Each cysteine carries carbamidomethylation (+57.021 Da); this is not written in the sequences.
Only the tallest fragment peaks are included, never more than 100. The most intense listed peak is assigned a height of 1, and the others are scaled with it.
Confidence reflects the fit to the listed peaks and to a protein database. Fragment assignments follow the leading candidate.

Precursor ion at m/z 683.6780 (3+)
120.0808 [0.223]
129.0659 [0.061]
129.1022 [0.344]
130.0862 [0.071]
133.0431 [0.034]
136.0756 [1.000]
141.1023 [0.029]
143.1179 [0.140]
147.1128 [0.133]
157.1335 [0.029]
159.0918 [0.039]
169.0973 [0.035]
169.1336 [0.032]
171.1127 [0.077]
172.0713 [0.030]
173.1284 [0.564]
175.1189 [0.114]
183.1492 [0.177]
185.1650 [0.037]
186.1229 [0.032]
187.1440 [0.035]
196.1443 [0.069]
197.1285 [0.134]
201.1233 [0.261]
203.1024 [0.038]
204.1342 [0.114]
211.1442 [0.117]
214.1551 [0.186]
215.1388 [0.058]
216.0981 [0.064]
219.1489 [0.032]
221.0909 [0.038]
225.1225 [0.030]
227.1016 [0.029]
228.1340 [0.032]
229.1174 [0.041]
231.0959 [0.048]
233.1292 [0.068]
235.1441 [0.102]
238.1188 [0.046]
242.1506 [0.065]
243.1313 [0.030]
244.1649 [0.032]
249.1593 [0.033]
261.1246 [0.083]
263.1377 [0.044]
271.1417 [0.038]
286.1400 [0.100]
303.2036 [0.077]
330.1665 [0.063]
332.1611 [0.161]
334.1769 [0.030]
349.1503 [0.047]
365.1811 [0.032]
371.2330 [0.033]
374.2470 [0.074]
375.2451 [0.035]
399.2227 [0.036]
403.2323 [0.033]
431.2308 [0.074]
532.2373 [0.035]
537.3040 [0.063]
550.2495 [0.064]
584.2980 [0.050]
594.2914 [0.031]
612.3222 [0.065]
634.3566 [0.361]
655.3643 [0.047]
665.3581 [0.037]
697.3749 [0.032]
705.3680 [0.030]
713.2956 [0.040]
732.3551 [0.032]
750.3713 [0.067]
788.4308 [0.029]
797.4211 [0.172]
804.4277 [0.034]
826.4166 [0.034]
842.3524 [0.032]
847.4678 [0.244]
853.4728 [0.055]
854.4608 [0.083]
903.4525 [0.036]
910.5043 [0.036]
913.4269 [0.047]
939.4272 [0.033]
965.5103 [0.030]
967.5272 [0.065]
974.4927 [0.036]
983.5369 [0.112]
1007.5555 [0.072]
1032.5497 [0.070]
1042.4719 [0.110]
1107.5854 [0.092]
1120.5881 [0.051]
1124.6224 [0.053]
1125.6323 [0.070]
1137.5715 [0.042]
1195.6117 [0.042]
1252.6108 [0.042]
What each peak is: y1-H2O at 129.1022, y1-NH3 at 130.0862, immonium Y at 136.0756, y1 at 147.1128, a2 at 173.1284, y2-H2O at 186.1229, b2 at 201.1233, y2 at 204.1342, int(AVG) at 228.1340, y3 at 303.2036, b3 at 330.1665, int(PYA) at 332.1611, int(YAV) at 334.1769, int(PYAV) at 431.2308, y5 at 537.3040, int(EYKE) at 550.2495, y6 at 634.3566, b6-H2O at 732.3551, b6 at 750.3713, y7 at 797.4211, y8 at 910.5043, b7 at 913.4269, y9 at 1007.5555, b8 at 1042.4719, b10 at 1252.6108
Top candidate: SLEYKEYEPLYPYAVGK
P(correct): 99%
Formula: C98H141N19O29
Mass error: -1.0 ppm
Intensity explained: 47%
Bond coverage: 12 of 16
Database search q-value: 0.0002

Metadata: The digest was prepared with trypsin. Acquisition: HCD on Q Exactive HF.